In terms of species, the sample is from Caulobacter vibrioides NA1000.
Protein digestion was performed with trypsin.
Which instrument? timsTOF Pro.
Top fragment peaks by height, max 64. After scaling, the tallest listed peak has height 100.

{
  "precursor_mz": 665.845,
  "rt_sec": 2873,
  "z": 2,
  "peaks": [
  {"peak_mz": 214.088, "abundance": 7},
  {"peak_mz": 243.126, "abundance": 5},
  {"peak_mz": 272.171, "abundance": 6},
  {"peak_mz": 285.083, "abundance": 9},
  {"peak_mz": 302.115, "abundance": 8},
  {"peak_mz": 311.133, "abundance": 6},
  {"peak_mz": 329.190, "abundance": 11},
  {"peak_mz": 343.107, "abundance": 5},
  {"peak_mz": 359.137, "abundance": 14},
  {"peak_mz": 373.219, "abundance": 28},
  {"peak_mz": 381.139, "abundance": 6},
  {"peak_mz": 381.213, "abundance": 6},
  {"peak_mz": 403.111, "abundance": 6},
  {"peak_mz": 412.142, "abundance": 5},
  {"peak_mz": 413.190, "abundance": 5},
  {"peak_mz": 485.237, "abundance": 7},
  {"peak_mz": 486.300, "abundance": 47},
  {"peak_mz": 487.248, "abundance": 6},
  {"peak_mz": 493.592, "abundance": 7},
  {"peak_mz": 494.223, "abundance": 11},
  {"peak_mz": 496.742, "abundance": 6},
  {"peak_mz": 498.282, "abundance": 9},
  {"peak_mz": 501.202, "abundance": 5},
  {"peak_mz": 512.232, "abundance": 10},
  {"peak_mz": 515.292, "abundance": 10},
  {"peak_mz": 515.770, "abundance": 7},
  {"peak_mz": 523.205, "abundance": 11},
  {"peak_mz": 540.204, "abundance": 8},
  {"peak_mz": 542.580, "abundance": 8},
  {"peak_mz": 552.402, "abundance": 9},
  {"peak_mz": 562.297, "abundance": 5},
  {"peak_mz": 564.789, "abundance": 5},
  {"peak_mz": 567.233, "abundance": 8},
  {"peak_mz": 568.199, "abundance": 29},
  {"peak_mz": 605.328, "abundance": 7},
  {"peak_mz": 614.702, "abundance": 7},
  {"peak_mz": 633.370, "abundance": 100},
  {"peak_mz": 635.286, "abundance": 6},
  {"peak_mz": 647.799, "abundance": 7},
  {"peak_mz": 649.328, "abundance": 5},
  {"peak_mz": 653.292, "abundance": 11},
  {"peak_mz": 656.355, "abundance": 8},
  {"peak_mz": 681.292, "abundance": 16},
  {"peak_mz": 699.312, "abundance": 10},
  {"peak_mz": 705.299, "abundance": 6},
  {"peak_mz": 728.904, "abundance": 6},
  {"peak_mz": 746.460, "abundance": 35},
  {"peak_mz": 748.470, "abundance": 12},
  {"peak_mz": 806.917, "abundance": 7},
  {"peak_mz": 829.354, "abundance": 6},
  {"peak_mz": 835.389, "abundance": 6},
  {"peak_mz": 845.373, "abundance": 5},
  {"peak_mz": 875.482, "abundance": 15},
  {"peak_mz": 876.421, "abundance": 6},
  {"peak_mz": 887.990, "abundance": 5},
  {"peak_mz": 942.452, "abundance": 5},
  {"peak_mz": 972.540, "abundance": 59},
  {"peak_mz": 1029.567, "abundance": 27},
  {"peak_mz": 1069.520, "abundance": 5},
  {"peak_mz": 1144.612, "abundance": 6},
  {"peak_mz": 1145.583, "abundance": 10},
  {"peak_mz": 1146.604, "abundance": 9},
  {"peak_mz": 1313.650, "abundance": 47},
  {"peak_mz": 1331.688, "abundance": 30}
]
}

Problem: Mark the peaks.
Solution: 272.171 is y2 +PR, 373.219 is y3 +T, 486.300 is y4 +L, 633.370 is y5 +F, 746.460 is y6 +L, 875.482 is y7 +E, 972.540 is y8 +P, 1029.567 is y9 +G, 515.292 is y9^2+, 1144.612 is y10 +D, 302.115 is b2 +WD, 359.137 is b3 +G, 845.373 is b7

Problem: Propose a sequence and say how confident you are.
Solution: {"WDGPELFLTPR": 0.99}

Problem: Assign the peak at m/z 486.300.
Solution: The identity of the m/z 486.300 peak is y4: the last 4 residues (LTPR), charge 1+.